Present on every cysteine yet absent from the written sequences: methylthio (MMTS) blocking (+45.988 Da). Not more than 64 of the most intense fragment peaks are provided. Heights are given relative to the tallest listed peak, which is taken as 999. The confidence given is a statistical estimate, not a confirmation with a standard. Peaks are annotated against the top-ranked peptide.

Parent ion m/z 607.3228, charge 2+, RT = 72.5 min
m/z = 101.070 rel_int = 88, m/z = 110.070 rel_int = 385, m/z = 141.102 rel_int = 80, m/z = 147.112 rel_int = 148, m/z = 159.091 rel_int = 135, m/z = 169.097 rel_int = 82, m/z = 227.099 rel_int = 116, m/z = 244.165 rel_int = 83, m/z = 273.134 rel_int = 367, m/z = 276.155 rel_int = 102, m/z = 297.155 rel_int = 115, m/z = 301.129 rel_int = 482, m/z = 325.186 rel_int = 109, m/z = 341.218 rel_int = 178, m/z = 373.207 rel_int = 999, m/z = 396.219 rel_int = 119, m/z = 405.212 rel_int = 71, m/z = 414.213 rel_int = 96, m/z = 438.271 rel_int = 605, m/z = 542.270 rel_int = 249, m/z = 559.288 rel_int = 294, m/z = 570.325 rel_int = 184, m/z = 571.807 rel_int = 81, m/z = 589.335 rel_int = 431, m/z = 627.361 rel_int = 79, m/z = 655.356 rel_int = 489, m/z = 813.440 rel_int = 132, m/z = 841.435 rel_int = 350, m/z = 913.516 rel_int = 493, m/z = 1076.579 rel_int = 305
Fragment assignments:
ion	m/z
imm(Q)	101.070
imm(H)	110.070
y1	147.112
imm(W)	159.091
a2	273.134
y2	276.155
b2	301.129
y3	373.207
internal-YLQ	405.212
b3	414.213
b4	542.270
y4	559.288
a5	627.361
b5	655.356
a6	813.440
b6	841.435
y7	913.516
y8	1076.579
Best candidate: HYLQIWPEK
Est. probability: 99%
Next best: none found
Mods: none | Calculated monoisotopic mass: 1212.6291 Da | Matched intensity: 71% | Backbone bonds with an ion: 8 of 8 | Observed mass: 1212.631 Da

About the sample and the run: Protease used: trypsin. Acquired on LTQ Orbitrap Elite.